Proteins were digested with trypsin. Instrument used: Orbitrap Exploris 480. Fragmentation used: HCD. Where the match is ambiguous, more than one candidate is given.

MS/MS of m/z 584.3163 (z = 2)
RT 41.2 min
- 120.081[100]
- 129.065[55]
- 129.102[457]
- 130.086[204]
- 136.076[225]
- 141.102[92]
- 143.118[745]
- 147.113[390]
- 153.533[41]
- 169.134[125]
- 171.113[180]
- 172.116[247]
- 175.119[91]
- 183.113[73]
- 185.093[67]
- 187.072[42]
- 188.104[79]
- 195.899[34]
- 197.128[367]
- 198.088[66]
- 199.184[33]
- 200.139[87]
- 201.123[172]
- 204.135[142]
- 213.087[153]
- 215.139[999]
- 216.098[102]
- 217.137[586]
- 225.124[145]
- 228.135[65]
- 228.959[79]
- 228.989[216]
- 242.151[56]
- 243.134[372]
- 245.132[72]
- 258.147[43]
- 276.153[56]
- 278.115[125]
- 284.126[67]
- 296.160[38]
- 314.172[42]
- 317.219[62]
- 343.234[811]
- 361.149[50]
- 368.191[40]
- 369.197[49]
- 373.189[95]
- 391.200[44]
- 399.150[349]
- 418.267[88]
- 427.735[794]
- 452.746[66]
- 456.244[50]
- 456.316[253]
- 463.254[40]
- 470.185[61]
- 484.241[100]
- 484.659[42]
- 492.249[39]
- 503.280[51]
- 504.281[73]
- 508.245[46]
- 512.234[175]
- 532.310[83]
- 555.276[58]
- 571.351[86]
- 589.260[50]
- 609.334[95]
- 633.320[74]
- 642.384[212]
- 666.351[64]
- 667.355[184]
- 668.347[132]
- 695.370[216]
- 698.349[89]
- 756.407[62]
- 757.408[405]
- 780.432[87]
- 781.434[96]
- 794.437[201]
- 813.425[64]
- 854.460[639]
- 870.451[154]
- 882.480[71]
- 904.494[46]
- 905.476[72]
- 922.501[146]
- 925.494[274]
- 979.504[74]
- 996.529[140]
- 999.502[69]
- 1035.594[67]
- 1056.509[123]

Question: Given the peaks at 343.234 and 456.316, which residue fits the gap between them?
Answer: Spacing 113.082 -> leucine or isoleucine (L/I), residue mass 113.084.

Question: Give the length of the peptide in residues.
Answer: Number of residues: 11.

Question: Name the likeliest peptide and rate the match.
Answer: {"EIAPDADIPVK": "firm, 99%"}

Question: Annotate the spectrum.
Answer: 215.139: a2, 343.234: y3, 427.735: y8 2+, 854.460: y8, 129.102: y1-H2O, 757.408: y7, 147.113: y1, 243.134: b2, 399.150: int(PDAD), 925.494: y9, 456.316: y4, 642.384: y6, 130.086: y1-NH3, 512.234: int(PDADI), 225.124: b2-H2O, 571.351: y5, 284.126: int(APD), 508.245: b5-H2O, 314.172: b3, 463.254: y9 2+, 296.160: b3-H2O

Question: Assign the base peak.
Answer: m/z 215.139 corresponds to a2, i.e. the first 2 residues (EI), charge 1+, minus CO.

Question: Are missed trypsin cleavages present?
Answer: Missed cleavages: none.